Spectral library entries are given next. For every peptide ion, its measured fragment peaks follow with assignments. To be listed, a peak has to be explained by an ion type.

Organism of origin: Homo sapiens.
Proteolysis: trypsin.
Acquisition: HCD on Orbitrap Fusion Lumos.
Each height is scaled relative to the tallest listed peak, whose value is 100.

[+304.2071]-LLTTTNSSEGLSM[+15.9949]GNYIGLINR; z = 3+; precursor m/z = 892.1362
136.075 [32%] [imm Y], 175.118 [22%] [y1+]
289.161 [29%] [y2+], 402.245 [36%] [y3+]
418.299 [28%] [b1+], 531.382 [38%] [b2+]
572.350 [100%] [y5+], 632.430 [43%] [b3+]
685.435 [47%] [y6+], 715.467 [17%] [b4-H2O+]
733.477 [36%] [b4+], 834.525 [29%] [b5+]
848.497 [26%] [y7+], 948.568 [32%] [b6+]
962.541 [19%] [y8+], 1019.562 [82%] [y9+]
1035.600 [23%] [b7+], 1102.598 [25%] [y10-CH4SO+]
1166.597 [19%] [y10+], 1189.630 [74%] [y11-CH4SO+]
1251.673 [21%] [b9+], 1253.629 [31%] [y11+]
1308.696 [29%] [b10+], 1359.737 [19%] [y13-CH4SO+]
Estimated probability: 0.99

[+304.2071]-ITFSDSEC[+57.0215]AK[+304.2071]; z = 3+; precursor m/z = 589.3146
120.080 [31%] [imm F], 175.071 [4%] [int. SD-CO]
185.055 [4%] [int. SD-H2O], 199.071 [13%] [int. SE-H2O]
203.065 [7%] [int. SD], 217.081 [7%] [int. SE]
305.213 [20%] [intact tag], 341.697 [9%] [y3++]
390.303 [10%] [a1+], 418.298 [47%] [b1+]
451.319 [100%] [y1+], 501.335 [19%] [b2-H2O+]
519.345 [46%] [b2+], 522.356 [80%] [y2+]
638.418 [7%] [a3+], 648.403 [7%] [b3-H2O+]
666.414 [28%] [b3+], 682.386 [32%] [y3+]
735.435 [3%] [b4-H2O+], 753.445 [15%] [b4+]
793.417 [3%] [y4-H2O+], 868.472 [29%] [b5+]
937.493 [14%] [b6-H2O+], 955.503 [9%] [b6+]
956.506 [10%] [b6+ M+1], 1066.536 [3%] [b7-H2O+]
1067.540 [4%] [b7-H2O+ M+1], 1084.546 [10%] [b7+]
Estimated probability: 0.99

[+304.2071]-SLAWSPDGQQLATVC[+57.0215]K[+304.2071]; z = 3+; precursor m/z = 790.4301
159.092 [3%] [imm W], 213.087 [7%] [int. PD]
270.108 [5%] [int. PDG], 305.214 [6%] [intact tag]
306.179 [7%] [y2++], 392.246 [7%] [b1+]
398.167 [22%] [int. PDGQ], 451.320 [31%] [y1+]
505.331 [13%] [b2+], 526.225 [20%] [int. PDGQQ]
576.368 [40%] [b3+], 611.351 [100%] [y2+]
639.308 [4%] [int. PDGQQL], 710.420 [24%] [y3+]
734.453 [9%] [a4+], 762.447 [50%] [b4+]
811.467 [34%] [y4+], 821.485 [4%] [a5+]
831.468 [16%] [b5-H2O+], 849.479 [97%] [b5+]
864.494 [5%] [y5-H2O+], 882.503 [30%] [y5+]
995.589 [9%] [y6+], 1061.560 [10%] [b7+]
1106.629 [3%] [y7-NH3+], 1118.579 [7%] [b8+]
1218.642 [3%] [a9+], 1246.639 [16%] [b9+]
1374.699 [7%] [b10+]
Estimated probability: 0.99

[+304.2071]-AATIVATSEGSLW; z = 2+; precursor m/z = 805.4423
159.091 [6%] [imm W], 171.076 [5%] [int. TS-H2O]
189.086 [5%] [int. TS], 199.071 [4%] [int. SE-H2O]
205.097 [11%] [y1+], 217.081 [8%] [int. SE]
256.092 [5%] [int. SEG-H2O], 274.103 [8%] [int. SEG]
305.214 [7%] [intact tag], 318.181 [14%] [y2+]
376.251 [7%] [b1+], 447.288 [8%] [b2+]
530.325 [8%] [b3-H2O+], 548.336 [28%] [b3+]
633.425 [5%] [a4+], 643.410 [10%] [b4-H2O+]
661.420 [100%] [b4+], 760.488 [80%] [b5+]
831.524 [59%] [b6+], 914.560 [6%] [b7-H2O+]
932.572 [23%] [b7+], 1001.594 [6%] [b8-H2O+]
1274.686 [10%] [b11-H2O+], 1292.696 [4%] [b11+]
Estimated probability: 0.99